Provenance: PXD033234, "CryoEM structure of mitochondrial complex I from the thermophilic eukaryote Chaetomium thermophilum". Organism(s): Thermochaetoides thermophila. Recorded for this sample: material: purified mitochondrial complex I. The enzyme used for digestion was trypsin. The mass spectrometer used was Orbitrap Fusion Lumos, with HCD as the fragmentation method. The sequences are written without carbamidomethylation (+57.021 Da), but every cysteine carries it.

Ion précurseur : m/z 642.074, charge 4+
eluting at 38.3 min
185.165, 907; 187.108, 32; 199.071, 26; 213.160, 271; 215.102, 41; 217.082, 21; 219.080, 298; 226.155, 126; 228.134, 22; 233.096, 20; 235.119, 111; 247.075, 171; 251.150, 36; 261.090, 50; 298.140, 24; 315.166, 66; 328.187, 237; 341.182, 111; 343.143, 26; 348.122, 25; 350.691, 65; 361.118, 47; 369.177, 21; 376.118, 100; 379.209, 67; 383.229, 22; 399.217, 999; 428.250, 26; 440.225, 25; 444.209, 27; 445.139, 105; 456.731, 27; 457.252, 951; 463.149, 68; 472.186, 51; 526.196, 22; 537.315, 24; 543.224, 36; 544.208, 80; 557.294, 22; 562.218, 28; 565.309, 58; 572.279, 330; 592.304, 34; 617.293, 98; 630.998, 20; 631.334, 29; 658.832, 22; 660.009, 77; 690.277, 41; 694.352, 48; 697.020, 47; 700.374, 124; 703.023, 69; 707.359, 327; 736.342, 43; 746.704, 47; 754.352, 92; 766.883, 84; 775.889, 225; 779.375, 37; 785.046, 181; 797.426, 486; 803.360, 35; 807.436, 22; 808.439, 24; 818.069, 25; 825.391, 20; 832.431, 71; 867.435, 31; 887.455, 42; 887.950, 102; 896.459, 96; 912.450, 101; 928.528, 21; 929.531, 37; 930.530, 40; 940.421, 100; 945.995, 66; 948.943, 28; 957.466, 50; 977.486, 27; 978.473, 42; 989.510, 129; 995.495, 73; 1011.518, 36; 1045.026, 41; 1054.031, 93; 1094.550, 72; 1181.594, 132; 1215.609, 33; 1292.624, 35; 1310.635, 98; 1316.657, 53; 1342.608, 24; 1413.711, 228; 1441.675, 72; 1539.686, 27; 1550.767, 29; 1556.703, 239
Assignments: a2 at 185.17 | internal SV at 187.11 | internal ES-H2O at 199.07 | b2 at 213.16 | internal VD at 215.10 | internal ES at 217.08 | internal DM-CO at 219.08 | internal PK at 226.16 | internal VQ at 228.13 | internal ME-CO at 233.10 | internal HP at 235.12 | internal DM at 247.08 | internal IH at 251.15 | internal ME at 261.09 | internal SVQ at 315.17 | b3 at 328.19 | internal DPK at 341.18 | internal MES at 348.12 | y6++ at 350.69 | internal DME at 376.12 | internal QIH at 379.21 | y7++ at 399.22 | internal SVQI at 428.25 | y4-NH3 at 440.23 | internal ESVQ at 444.21 | y8++ at 456.73 | y4 at 457.25 | internal DMES at 463.15 | y5 at 572.28 | internal PTGFVD at 617.29 | y17+++ at 631.00 | y17+++ 13C at 631.33 | y12++ at 658.83 | y18+++ at 660.01 | y6 at 700.37 | y19+++ at 703.02 | y13++ at 707.36 | y20+++ at 746.70 | y14-H2O++ at 766.88 | y14++ at 775.89 | y21+++ at 785.05 | y7 at 797.43 | y22+++ at 818.07 | y15++ at 832.43 | y16-H2O++ at 887.46 | y16-NH3++ at 887.95 | y16++ at 896.46 | y8 at 912.45 | y17++ at 946.00 | y18++ at 989.51 | y9 at 1011.52 | y19-H2O++ at 1045.03 | y19++ at 1054.03 | b20-H2O++ at 1094.55 | y11 at 1215.61 | y12 at 1316.66 | y13 at 1413.71 | y14 at 1550.77
Sequence: LVDMESVQIHPTGFVDPKDPNAR (prob. 99%)
PTMs: none
Calculated mass: 2564.2693 Da
Matched intensity: 80%
Protein match: Fumarate reductase (CTHT_0047930, G0SAV6)
Position in protein: 303-325
Species: Chaetomium thermophilum
Order taken from the database: G13-F14, P20-R23